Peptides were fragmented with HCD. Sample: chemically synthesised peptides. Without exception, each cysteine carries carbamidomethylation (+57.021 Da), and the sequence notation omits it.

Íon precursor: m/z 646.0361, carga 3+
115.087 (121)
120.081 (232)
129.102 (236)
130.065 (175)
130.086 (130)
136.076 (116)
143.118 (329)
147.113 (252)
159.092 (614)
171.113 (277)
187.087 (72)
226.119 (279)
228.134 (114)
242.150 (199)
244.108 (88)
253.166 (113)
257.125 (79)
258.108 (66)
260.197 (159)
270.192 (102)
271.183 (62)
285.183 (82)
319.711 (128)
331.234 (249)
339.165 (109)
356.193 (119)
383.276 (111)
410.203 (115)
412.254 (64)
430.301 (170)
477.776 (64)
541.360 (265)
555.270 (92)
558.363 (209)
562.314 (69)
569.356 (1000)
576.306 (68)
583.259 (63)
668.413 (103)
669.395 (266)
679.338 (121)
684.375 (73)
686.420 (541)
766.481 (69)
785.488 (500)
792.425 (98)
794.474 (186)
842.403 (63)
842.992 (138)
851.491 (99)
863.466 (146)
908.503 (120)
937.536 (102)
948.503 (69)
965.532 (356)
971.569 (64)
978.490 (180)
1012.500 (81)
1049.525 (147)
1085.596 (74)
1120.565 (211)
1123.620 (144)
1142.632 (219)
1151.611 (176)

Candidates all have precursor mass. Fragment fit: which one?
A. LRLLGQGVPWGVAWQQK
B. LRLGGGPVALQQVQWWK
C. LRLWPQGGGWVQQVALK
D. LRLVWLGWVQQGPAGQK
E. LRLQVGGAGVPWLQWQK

LRLWPQGGGWVQQVALK, listed as C.

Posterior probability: 99%
Peak labels:
147.113 y1 +K
260.197 y2 +L
331.234 y3 +A
430.301 y4 +V
558.363 y5 +Q
686.420 y6 +Q
785.488 y7 +V
971.569 y8 +W
1142.632 y11 +GGG
684.375 y13++ +PQ
270.192 b2 +LR
383.276 b3 +L
569.356 b4 +W
285.183 b4++
794.474 b6 +PQ
851.491 b7 +G
908.503 b8 +G
965.532 b9 +G
1151.611 b10 +W
576.306 b10++
129.102 y1-H2O
130.086 y1-NH3
669.395 y6-NH3
477.776 y8-NH3++
253.166 b2-NH3
948.503 b9-NH3
541.360 a4
937.536 a9
1123.620 a10
143.118 int. VA-CO
171.113 int. VA
226.119 int. PQ
228.134 int. VQ
244.108 int. GW
257.125 int. QQ
356.193 int. VQQ
412.254 int. QVAL
583.259 int. PQGGGW
159.092 Imm-W